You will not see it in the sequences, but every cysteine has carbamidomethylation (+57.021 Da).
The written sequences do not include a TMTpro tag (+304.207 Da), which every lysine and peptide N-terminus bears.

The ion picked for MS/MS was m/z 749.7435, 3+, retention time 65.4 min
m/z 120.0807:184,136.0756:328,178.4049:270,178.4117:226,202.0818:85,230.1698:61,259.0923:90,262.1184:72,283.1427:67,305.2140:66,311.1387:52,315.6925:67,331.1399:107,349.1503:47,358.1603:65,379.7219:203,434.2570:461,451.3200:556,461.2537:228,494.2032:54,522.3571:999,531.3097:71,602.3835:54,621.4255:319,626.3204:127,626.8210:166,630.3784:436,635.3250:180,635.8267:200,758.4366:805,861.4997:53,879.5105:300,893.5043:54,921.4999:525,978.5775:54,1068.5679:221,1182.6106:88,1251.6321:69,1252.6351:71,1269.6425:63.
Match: EPVQYFNSVEEVAK 99%
Mods: only the fixed ones | Elemental formula: C90[13C]14H161N19[15N]4O31 | Cleavages seen: 12 of 13 | Protein: GRB2-associated and regulator of MAPK protein 1 (GAREM1, Q9H706) | Position in protein: 101-114 | Species: Homo sapiens | Residues whose order the peaks leave open: none
Fragment assignments:
* 120.08 = immonium F
* 136.08 = immonium Y
* 202.08 = internal NS
* 259.09 = internal EE
* 262.12 = internal FN
* 283.14 = internal YF-CO
* 305.21 = cleaved tag
* 311.14 = internal YF
* 331.14 = internal FNS-H2O
* 349.15 = internal FNS
* 358.16 = internal VEE
* 434.26 = b1
* 451.32 = y1
* 522.36 = y2
* 531.31 = b2
* 602.38 = a3
* 621.43 = y3
* 630.38 = b3
* 758.44 = b4
* 861.50 = y5-H2O
* 879.51 = y5
* 893.50 = a5
* 921.50 = b5
* 978.58 = y6
* 1068.57 = b6
* 1182.61 = b7
* 1251.63 = b8-H2O
* 1252.64 = b8-H2O M+1
* 1269.64 = b8

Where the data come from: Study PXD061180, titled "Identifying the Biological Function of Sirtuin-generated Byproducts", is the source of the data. Sample origin: Homo sapiens. The sample: strain: HCT116; material: cell lysate; extract: soluble fraction after 48-58 °C heat gradient; multiplexed treatments: water control, O-acetyl-ADP-ribose, ADP-ribose, nicotinamide, NAD, AMP (1 mM each). Proteolytic enzyme: trypsin. Run on Orbitrap Fusion Lumos, fragmented with HCD.